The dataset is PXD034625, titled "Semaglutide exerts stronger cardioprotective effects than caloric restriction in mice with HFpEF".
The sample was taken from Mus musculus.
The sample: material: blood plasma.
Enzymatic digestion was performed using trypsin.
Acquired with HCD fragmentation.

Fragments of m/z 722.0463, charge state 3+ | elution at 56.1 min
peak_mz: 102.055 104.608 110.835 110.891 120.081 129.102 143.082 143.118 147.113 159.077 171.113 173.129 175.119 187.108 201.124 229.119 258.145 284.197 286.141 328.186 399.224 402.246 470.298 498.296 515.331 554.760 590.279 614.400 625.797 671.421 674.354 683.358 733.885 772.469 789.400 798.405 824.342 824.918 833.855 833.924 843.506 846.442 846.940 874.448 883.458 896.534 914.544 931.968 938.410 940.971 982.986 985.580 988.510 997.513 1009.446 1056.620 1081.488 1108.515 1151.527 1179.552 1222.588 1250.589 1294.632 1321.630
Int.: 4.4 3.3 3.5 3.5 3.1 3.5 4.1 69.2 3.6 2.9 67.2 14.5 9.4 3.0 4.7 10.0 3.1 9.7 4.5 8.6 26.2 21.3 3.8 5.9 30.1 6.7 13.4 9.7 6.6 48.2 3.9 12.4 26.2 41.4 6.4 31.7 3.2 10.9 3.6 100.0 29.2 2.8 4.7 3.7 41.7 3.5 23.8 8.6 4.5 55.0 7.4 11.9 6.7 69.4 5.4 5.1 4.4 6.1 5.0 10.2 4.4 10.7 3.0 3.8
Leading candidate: AVLDVAETGTEAAAATGVIGGIR with a sodium ion in place of a proton (+21.982 Da); the site is not settled, probability 0.90
Protein match: Serine protease inhibitor A3K (Serpina3k, P07759) | Residues: 361-383 | Observed mass: 2163.117 Da
Peak assignments: imm E at 102.055 | int. AA at 143.082 | a2 at 143.118 | int. TG at 159.077 | b2 at 171.113 | y1 at 175.119 | int. LD-CO at 201.124 | int. LD at 229.119 | int. TGV at 258.145 | b3 at 284.197 | int. DVA at 286.141 | int. VLD at 328.186 | b4 at 399.224 | y4 at 402.246 | a5 at 470.298 | b5 at 498.296 | y5 at 515.331 | y6 at 614.400 | y7 at 671.421 | y15-H2O^2+ at 674.354 | y15^2+ at 683.358 | y16^2+ at 733.885 | y8 at 772.469 | y17-H2O^2+ at 789.400 | y17^2+ at 798.405 | y18-H2O^2+ at 824.918 | y18^2+ at 833.924 | y9 at 843.506 | y19-H2O^2+ at 874.448 | y19^2+ at 883.458 | y10-H2O at 896.534 | y10 at 914.544 | y20-H2O^2+ at 931.968 | y20^2+ at 940.971 | y11 at 985.580 | y21-H2O^2+ at 988.510 | y21^2+ at 997.513 | y12 at 1056.620 | b11 at 1108.515 | b12 at 1179.552 | a13 at 1222.588 | b13 at 1250.589 | b14 at 1321.630